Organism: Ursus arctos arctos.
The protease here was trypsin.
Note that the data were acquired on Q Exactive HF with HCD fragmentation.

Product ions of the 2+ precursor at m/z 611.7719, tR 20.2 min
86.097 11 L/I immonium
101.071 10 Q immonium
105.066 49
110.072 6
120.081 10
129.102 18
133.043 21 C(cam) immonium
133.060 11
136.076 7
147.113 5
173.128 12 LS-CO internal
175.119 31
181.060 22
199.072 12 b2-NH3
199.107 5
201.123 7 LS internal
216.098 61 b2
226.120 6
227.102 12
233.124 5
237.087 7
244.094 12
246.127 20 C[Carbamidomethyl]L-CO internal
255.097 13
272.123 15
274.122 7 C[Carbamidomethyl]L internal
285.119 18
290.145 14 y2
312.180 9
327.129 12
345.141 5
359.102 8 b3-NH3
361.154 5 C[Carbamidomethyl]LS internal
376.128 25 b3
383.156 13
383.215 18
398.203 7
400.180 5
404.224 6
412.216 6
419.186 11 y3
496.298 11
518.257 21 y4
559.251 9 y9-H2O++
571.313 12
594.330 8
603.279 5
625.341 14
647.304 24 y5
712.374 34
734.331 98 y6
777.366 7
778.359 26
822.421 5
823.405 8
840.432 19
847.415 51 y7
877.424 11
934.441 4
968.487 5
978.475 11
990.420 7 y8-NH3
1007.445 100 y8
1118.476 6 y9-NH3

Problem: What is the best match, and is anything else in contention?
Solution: SQC[Carbamidomethyl]LSEVERD
Reliability: very high
Alternatives: none close

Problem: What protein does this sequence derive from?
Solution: Albumin (ALB, A0A452QRW5, Ursus americanus), residues 308 to 317 (other genes whose proteins hold it: 1).

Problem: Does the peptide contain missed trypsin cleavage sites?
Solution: 1 (after R9).

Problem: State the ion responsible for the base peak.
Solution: That's y8 at m/z 1007.445, in other words the last 8 residues (CLSEVERD), charge 1+.